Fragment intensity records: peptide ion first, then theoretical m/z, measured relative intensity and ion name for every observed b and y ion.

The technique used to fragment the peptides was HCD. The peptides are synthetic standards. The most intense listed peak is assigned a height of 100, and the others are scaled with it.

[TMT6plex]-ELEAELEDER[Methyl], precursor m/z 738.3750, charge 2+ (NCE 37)
189.13	35	y1
318.18	100	y2
359.21	26	b1
433.20	5	y3
472.30	8	b2
601.34	10	b3
672.38	6	b4
675.33	2	y5
801.42	8	b5
875.41	1	y7
914.50	2	b6
1158.57	2	b8

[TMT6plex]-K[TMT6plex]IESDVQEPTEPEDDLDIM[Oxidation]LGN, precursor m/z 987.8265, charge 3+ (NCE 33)
133.06	8	y1
190.08	6	y2
294.22	2	b1 2+
303.17	8	y3
415.28	3	b3 2+
450.20	11	y4
516.31	25	b5 2+
563.29	2	y5
565.84	13	b6 2+
629.87	37	b7 2+
694.40	100	b8 2+
700.51	3	b2
742.92	9	b9 2+
793.45	21	b10 2+
829.55	3	b3
857.97	74	b11 2+
906.49	2	b12 2+
916.59	2	b4
971.01	6	b13 2+
1028.53	4	b14 2+
1031.61	12	b5
1086.04	8	b15 2+
1130.68	8	b6
1142.58	2	b16 2+
1200.10	22	b17 2+
1247.55	2	y11
1256.64	3	b18 2+
1258.74	10	b7
1330.16	2	b19 2+
1387.78	21	b8
1714.93	4	b11

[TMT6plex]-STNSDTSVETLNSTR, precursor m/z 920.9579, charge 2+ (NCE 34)
175.12	35	y1
276.17	9	y2
317.20	41	b1
363.20	13	y3
418.25	20	b2
477.24	11	y4
532.29	20	b3
590.33	10	y5
619.32	12	b4
691.37	49	y6
734.35	100	b5
820.42	14	y7
835.40	19	b6
919.48	10	y8
922.43	30	b7
1006.52	16	y9
1021.50	22	b8
1107.56	79	y10
1150.54	31	b9
1222.59	12	y11
1251.59	16	b10
1309.62	15	y12
1364.67	8	b11
1423.67	12	y13
1478.72	6	b12
1524.71	14	y14
1666.80	7	b14

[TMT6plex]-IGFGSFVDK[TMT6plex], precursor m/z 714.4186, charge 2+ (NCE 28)
343.25	38	b1
376.28	100	y1
400.28	12	b2
491.30	9	y2
547.34	11	b3
590.37	5	y3
604.37	4	b4
691.40	4	b5
737.44	4	y4
824.47	2	y5
838.47	3	b6
881.49	7	y6
937.53	3	b7
1028.56	3	y7
1052.56	22	b8
1085.58	14	y8

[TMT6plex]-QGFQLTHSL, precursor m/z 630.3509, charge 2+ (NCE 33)
110.07	73	H immonium
219.13	5	y2
356.19	45	y3
358.23	7	b1
415.25	3	b2
457.24	8	y4
521.29	56	b7 2+
562.32	13	b3
564.80	55	b8 2+
690.38	42	b4
803.46	45	b5
904.51	100	b6

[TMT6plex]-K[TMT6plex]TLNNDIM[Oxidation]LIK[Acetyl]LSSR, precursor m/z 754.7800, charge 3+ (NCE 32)
175.12	6	y1
262.15	3	y2
294.22	4	b1 2+
344.74	5	b2 2+
349.18	5	y3
373.23	1	y6 2+
401.28	8	b3 2+
458.31	10	b4 2+
462.27	9	y4
515.33	8	b5 2+
572.84	100	b6 2+
587.43	3	b1
629.38	22	b7 2+
632.37	16	y5
688.48	1	b2
702.90	19	b8 2+
745.46	17	y6
759.44	8	b9 2+
815.98	4	b10 2+
858.54	13	y7
901.04	2	b11 2+
1005.58	3	y8
1118.66	3	y9
1144.67	4	b6

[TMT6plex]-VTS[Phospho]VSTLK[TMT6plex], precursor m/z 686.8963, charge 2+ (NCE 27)
329.24	100	b1
376.28	100	y1
430.29	46	b2
489.36	28	y2
590.41	35	y3
597.28	8	b3
677.44	99	y4
696.35	17	b4
776.51	76	y5
783.39	11	b5
943.51	13	y6
997.52	7	b7
1044.55	13	y7

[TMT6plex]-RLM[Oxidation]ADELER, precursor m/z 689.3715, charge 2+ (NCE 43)
175.12	100	y1
304.16	6	y2
386.27	24	b1
416.73	4	b5 2+
417.25	25	y3
481.25	3	b6 2+
499.36	2	b2
546.29	54	y4
661.32	5	y5
732.35	10	y6
832.45	3	b5
961.50	1	b6

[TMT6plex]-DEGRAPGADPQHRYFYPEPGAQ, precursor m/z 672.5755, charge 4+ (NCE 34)
147.08	29	y1
218.11	11	y2
275.14	3	y3
344.18	6	b4 2+
345.20	4	b1
372.19	31	y4
379.70	2	b5 2+
474.24	2	b2
492.26	1	b8 2+
539.61	3	b13 3+
549.77	100	b9 2+
593.96	1	b14 3+
642.99	5	b15 3+
662.33	2	b11 2+
697.34	10	b16 3+
729.69	3	b17 3+
772.70	19	b18 3+
805.06	1	b19 3+
824.06	6	b20 3+
847.74	1	b21 3+
1098.54	3	b9
1158.55	1	b18 2+

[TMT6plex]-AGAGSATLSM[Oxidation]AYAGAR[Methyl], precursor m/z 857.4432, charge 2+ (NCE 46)
189.13	100	y1
260.17	10	y2
301.21	53	b1
317.19	11	y3
358.23	53	b2
388.23	11	y4
429.27	42	b3
486.29	35	b4
551.29	9	y5
573.32	59	b5
622.33	18	y6
644.36	61	b6
745.40	70	b7
858.49	21	b8
945.52	16	b9

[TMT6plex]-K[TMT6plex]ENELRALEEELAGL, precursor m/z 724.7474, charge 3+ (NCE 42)
132.10	83	y1
189.12	83	y2
260.16	8	y3
294.22	6	b1 2+
358.74	8	b2 2+
415.76	6	b3 2+
480.28	24	b4 2+
536.82	9	b5 2+
587.43	10	b1
614.87	15	b6 2+
650.39	8	b7 2+
706.93	9	b8 2+
716.47	7	b2
771.46	40	b9 2+
830.51	4	b3
835.98	54	b10 2+
900.50	100	b11 2+
957.04	12	b12 2+
959.56	13	b4
1072.64	3	b5

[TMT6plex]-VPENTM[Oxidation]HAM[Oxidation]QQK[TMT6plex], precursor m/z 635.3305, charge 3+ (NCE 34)
329.24	100	b1
376.28	59	y1
390.22	5	y4 2+
494.27	36	y6 2+
504.33	44	y2
527.76	47	b7 2+
555.33	20	b3
563.28	39	b8 2+
632.39	49	y3
636.80	13	b9 2+
669.38	25	b4
700.83	8	b10 2+
770.42	28	b5
779.43	33	y4
788.38	11	y11 2+
850.47	25	y5
917.46	33	b6
987.52	5	y6

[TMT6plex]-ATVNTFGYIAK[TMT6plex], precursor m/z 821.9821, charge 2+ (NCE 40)
301.21	78	b1
376.28	73	y1
402.26	100	b2
447.31	61	y2
501.32	39	b3
560.40	24	y3
615.37	51	b4
716.41	22	b5
723.46	9	y4
780.48	23	y5
863.48	13	b6
920.50	32	b7
927.55	11	y6
1028.60	5	y7
1083.57	13	b8
1142.64	6	y8

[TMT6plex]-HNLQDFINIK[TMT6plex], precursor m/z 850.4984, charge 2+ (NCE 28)
367.23	70	b1
376.28	93	y1
419.22	4	b5 2+
481.27	44	b2
489.36	26	y2
492.76	5	b6 2+
549.30	2	b7 2+
594.36	33	b3
603.40	51	y3
606.32	9	b8 2+
716.49	20	y4
722.41	28	b4
837.44	100	b5
863.56	87	y5
978.58	22	y6
984.51	18	b6
1097.59	20	b7
1106.64	19	y7
1211.64	20	b8
1219.72	16	y8
1324.72	21	b9
1333.77	35	y9